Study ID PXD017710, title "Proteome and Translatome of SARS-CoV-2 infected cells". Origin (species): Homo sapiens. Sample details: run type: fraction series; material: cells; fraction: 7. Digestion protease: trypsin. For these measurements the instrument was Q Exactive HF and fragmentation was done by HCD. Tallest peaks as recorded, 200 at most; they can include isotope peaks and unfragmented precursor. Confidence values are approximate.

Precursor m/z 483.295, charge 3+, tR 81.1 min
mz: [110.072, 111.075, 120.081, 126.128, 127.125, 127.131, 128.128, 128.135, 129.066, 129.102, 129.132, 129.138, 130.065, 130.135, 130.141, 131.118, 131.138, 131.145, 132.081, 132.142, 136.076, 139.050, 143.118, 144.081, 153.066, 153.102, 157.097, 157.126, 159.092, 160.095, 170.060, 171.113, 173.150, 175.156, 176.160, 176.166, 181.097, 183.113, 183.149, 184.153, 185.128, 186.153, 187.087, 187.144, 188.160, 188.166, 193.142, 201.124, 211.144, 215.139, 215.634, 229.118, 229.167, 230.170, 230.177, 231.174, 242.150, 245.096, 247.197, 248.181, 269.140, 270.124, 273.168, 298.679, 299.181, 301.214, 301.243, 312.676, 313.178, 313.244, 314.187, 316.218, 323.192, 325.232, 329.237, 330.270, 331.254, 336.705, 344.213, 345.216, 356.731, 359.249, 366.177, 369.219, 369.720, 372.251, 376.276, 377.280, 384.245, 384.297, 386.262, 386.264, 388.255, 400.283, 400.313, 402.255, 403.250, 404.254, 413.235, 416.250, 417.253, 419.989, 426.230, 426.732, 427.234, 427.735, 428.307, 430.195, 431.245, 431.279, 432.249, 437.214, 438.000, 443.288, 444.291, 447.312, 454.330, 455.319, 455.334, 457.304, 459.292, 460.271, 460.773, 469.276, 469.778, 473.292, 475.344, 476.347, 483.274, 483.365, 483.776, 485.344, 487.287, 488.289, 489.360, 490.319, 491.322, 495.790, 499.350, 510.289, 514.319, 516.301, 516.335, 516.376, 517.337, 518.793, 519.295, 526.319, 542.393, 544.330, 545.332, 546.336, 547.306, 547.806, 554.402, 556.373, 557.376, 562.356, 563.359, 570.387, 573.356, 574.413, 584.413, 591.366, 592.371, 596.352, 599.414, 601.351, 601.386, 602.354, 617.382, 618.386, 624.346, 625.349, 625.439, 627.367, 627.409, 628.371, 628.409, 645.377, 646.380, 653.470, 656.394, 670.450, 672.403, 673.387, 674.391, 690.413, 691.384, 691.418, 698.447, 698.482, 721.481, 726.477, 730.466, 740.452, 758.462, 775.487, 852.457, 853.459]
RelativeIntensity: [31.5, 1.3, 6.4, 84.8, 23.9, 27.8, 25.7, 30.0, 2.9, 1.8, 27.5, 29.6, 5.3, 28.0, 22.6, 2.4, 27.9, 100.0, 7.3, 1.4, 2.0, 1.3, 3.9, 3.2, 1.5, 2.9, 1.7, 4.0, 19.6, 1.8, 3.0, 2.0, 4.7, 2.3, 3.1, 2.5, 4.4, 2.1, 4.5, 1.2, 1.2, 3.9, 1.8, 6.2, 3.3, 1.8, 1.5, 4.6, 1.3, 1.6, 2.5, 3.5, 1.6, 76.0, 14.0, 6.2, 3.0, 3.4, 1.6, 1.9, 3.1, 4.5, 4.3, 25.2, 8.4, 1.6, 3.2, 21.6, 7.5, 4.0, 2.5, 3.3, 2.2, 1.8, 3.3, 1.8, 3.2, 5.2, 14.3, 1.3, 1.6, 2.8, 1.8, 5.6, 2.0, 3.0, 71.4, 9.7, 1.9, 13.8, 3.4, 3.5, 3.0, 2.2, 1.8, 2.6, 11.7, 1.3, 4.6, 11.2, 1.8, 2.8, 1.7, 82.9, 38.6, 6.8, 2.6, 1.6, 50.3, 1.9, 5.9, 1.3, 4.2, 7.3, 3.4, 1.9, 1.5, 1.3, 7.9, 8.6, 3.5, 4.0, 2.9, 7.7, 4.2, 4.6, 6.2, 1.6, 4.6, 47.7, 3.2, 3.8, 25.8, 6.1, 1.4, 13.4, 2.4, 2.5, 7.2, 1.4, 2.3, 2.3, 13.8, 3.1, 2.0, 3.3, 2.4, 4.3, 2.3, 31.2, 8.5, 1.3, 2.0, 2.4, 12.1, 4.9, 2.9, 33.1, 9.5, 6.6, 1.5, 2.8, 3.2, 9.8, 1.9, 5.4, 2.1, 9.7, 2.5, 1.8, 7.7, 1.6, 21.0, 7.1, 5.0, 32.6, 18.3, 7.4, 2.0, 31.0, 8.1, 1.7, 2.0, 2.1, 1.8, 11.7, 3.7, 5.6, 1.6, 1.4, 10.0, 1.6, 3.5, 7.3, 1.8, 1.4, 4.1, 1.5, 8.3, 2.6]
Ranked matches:
1. [TMT6plex]-NSLTLQWK[TMT6plex], 99%
PTMs: a TMT 6/10/11-plex tag on the N-terminus and a TMT 6/10/11-plex tag on K8 | Calculated monoisotopic mass: 1446.8600 Da | Backbone bonds with an ion: 7 of 7 | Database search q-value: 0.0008 | Protein: Fibronectin type-III domain-containing protein 3A (FNDC3A, Q9Y2H6) | Taxon: Homo sapiens | Precursor neutral mass: 1446.863 Da | Order taken from the database: none
Explained peaks: 126.128 reporter ion, 127.125 reporter ion, 127.131 reporter ion, 128.128 reporter ion, 128.135 reporter ion, 129.132 reporter ion, 129.138 reporter ion, 130.135 reporter ion, 130.141 reporter ion, 131.138 reporter ion, 131.145 reporter ion, 132.142 reporter ion+i, 159.092 imm W, 160.095 imm W+i, 230.170 whole tag, 231.174 whole tag+i, 273.168 y2-17^2, 316.218 a1, 344.213 b1, 345.216 b1+i, 359.249 y1-17, 376.276 y1, 377.280 y1+i, 402.255 y4^2, 403.250 a2, 404.254 a2+i, 413.235 b2-18, 431.245 b2, 432.249 b2+i, 516.335 a3, 517.337 a3+i, 526.319 b3-18, 544.330 b3, 545.332 b3+i, 546.336 b3+2i, 562.356 y2, 563.359 y2+i, 617.382 a4, 618.386 a4+i, 627.367 b4-18, 628.371 b4-18+i, 645.377 b4, 646.380 b4+i, 672.403 y3-18, 673.387 y3-17, 674.391 y3-17+i, 690.413 y3, 691.418 y3+i, 730.466 a5, 740.452 b5-18, 758.462 b5